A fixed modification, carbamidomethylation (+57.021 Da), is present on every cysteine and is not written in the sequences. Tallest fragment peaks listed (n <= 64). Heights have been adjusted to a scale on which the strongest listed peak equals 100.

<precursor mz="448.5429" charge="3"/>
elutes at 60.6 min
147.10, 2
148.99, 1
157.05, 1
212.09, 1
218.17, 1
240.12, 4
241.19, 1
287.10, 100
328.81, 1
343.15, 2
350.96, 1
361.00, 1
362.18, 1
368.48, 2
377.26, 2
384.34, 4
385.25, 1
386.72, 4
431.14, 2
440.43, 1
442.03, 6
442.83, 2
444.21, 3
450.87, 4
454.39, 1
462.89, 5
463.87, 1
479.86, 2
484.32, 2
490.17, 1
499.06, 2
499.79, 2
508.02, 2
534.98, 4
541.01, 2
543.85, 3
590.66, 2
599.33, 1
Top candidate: LQSDEAKN[Deamidated]YM[Oxidation]K
Estimated probability: 35%
Peak annotations: y1 (147.10), b5^2 (287.10), y7^2 (450.87)

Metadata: The analysed material came from Homo sapiens. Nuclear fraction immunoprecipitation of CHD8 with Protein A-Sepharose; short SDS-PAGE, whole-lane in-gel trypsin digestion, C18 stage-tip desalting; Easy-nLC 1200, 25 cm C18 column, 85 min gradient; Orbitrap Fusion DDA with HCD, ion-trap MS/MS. Conditions of this sample: strain: iPSC-derived neural progenitor line GM8330-8; material: nuclear fraction; treatment: CHD8 immunoprecipitation (antibody NB100-60418, C-terminal); extract: co-immunoprecipitate, in-gel trypsin digest. The protease here was trypsin. Instrument: Orbitrap Fusion, HCD. The fragment scans are low resolution (about ±0.5 m/z).